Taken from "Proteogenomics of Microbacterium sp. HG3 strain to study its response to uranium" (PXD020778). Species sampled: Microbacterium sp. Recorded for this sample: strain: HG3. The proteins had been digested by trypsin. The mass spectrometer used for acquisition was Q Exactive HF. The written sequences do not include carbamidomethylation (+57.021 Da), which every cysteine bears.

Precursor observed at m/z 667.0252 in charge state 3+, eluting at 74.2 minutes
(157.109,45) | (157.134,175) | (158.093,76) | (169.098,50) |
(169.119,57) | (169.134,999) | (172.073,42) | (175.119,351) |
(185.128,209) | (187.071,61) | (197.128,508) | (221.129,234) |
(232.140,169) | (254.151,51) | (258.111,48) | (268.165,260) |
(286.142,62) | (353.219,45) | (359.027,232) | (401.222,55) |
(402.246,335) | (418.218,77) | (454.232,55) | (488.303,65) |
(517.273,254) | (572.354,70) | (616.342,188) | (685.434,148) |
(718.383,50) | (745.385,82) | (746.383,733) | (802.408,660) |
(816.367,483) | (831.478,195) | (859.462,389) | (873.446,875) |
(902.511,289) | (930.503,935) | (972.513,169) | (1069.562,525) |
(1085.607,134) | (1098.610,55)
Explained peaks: 157.109 y1-H2O, 157.134 int LA-CO, 158.093 y1-NH3, 169.098 int AP, 169.134 int PV-CO, 175.119 y1, 185.128 int LA, 187.071 int GE, 197.128 int PV, 232.140 y2, 258.111 int AGE, 268.165 int APV, 286.142 int GEV, 402.246 y4, 454.232 int PVAGE, 488.303 b4, 517.273 y5, 616.342 y6, 718.383 a6, 745.385 y7, 746.383 b6, 802.408 y8, 831.478 a7, 859.462 b7, 873.446 y9, 902.511 a8, 930.503 b8, 972.513 y10, 1069.562 y11
First choice: RFLAEELAPVAGEVDAVGR - 99%
PTMs: none | Elemental formula: C88H143N25O28 | Monoisotopic mass: 1998.0534 Da | Backbone bonds with an ion: 13 of 18 | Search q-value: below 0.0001 | Observed mass: 1998.054 Da | Order not shown by the fragments: R1-A4, A16-V17